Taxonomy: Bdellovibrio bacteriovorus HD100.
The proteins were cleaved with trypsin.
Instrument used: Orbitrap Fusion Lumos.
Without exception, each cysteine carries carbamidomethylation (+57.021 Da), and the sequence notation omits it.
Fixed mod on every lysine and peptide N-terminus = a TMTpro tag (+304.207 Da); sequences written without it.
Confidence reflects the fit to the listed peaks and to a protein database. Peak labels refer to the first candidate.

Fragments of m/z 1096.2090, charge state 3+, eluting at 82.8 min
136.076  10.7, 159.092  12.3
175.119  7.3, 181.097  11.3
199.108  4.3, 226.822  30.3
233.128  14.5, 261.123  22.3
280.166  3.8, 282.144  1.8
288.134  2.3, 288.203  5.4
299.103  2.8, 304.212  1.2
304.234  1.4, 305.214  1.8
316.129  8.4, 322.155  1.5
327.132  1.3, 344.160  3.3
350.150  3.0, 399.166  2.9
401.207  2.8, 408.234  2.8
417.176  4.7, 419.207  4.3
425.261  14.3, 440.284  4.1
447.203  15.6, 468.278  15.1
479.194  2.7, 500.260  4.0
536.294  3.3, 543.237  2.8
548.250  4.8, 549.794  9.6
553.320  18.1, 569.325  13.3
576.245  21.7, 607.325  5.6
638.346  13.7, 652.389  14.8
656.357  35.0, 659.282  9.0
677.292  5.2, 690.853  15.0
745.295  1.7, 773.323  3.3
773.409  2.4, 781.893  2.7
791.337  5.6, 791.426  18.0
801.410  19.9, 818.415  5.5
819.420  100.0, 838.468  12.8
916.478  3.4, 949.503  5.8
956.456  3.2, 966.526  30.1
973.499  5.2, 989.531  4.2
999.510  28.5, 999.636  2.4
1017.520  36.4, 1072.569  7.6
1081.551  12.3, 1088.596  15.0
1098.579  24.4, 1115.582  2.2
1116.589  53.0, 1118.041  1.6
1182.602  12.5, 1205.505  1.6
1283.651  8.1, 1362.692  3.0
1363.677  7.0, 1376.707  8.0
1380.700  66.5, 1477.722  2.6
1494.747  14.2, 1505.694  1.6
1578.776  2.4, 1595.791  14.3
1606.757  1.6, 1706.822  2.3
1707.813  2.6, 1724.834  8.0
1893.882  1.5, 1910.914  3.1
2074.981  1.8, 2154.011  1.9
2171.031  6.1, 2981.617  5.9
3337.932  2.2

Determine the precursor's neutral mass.
A neutral mass of 3285.605 Da follows from (m/z − 1.00728) × 3.

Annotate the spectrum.
175.119 (y1); 288.203 (y2); 425.261 (y3); 553.320 (y4); 652.389 (y5); 838.468 (y6); 966.526 (y7); 1081.551 (y8); 1182.602 (y9); 1283.651 (y10); 1380.700 (y11); 690.853 (y11²⁺); 1494.747 (y12); 1595.791 (y13); 1724.834 (y14); 1910.914 (y15); 2171.031 (y17); 468.278 (b1); 569.325 (b2); 656.357 (b3); 819.420 (b4); 916.478 (b5); 1017.520 (b6); 1116.589 (b7); 1376.707 (b9); 408.234 (y3-NH3); 536.294 (y4-NH3); 949.503 (y7-NH3); 1362.692 (y11-H2O); 1363.677 (y11-NH3); 1477.722 (y12-NH3); 1578.776 (y13-NH3); 1706.822 (y14-H2O); 1707.813 (y14-NH3); 1893.882 (y15-NH3); 2154.011 (y17-NH3); 638.346 (b3-H2O); 801.410 (b4-H2O); 999.510 (b6-H2O); 1098.579 (b7-H2O); 440.284 (a1); 791.426 (a4); 989.531 (a6); 1088.596 (a7); 181.097 (int PT-H2O); 199.108 (int PT); 233.128 (int YP-CO); 261.123 (int YP); 288.134 (int WE-CO); 316.129 (int WE); 322.155 (int YW-CO); 350.150 (int YW); 399.166 (int WET-H2O); 417.176 (int WET); 447.203 (int PYW); 479.194 (int YWE); 543.237 (int PTTDQ); 576.245 (int PYWE); 677.292 (int PYWET); 791.337 (int PYWETN); 136.076 (imm Y); 159.092 (imm W); 305.214 (intact tag)

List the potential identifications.
YTSYPTVPYWETNPTTDQWVQHLR (prob. 0.99)

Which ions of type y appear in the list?
y1, y2, y3, y4, y5, y6, y7, y8, y9, y10, y11, y12, y13, y14, y15 and y17.

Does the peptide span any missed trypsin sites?
Zero missed sites.